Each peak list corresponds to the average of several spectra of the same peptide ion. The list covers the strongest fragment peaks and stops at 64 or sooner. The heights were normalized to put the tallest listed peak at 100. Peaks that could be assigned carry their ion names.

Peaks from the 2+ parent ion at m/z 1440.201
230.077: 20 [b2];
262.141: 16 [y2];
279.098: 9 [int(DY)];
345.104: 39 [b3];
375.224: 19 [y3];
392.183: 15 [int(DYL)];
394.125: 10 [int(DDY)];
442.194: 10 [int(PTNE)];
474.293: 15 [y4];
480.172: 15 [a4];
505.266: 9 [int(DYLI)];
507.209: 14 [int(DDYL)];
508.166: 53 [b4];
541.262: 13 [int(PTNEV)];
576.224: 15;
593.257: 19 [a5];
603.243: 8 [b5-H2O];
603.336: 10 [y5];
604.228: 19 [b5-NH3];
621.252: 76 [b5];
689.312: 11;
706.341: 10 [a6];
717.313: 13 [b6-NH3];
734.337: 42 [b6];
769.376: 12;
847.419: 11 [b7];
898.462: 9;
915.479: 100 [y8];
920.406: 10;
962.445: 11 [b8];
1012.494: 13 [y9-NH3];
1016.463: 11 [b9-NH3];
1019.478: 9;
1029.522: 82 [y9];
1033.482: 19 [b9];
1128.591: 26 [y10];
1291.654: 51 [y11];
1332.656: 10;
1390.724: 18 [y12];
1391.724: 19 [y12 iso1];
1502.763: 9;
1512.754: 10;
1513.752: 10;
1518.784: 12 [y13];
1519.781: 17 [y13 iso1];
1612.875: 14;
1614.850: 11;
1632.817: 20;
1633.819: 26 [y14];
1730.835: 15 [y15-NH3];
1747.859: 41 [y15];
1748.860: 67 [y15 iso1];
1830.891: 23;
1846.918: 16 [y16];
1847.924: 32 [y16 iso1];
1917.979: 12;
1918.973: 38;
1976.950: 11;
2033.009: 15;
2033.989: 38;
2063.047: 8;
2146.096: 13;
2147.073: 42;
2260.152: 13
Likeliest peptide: NDDYLILDAVNN[Deamidated]QVYVNPTNEVIDK - low; alternatively NDDYLILDAVN[Deamidated]NQVYVNPTNEVIDK - low
The peaks do not settle the modification site.
Protein match: Phosphoenolpyruvate-protein phosphotransferase (ptsI, P08839) | Protein's organism: Escherichia coli

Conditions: Taxonomy: Escherichia coli. Note that fragmentation was by HCD.